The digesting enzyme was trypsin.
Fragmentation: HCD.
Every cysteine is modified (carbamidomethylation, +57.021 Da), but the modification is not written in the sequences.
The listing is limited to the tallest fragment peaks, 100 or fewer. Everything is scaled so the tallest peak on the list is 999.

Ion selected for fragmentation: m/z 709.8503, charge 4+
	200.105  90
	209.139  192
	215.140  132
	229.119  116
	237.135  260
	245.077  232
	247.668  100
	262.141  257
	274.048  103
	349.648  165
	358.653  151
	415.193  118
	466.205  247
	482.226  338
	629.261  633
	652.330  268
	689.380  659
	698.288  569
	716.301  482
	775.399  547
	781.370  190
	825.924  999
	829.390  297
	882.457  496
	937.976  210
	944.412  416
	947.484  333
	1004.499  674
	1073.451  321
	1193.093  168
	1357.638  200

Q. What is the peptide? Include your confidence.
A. HVDNYSIDELTGDIRDVIEGLGYDK (0.99)

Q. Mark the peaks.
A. 825.924 [y15++] | 1004.499 [y18++] | 689.380 [y12++] | 629.261 [b5+] | 698.288 [b6-H2O+] | 775.399 [y14++] | 882.457 [y16++] | 716.301 [b6+] | 944.412 [b8+] | 482.226 [y4+] | 1073.451 [b9+] | 829.390 [b7+] | 652.330 [y6+] | 237.135 [b2+] | 262.141 [y2+] | 466.205 [b4+] | 245.077 [internal DE] | 937.976 [y17-H2O++] | 209.139 [a2+] | 781.370 [y7+] | 349.648 [b6-H2O++] | 358.653 [b6++] | 215.140 [internal LT] | 415.193 [b7++] | 229.119 [internal ID]

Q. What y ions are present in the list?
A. y2, y4, y6, y7, y12, y14, y15, y16 and y18.

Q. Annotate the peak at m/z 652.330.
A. It is y6+ at m/z 652.330: the last 6 residues (GLGYDK), charge 1+.

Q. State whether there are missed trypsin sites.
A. 1; cleavage was missed after R15.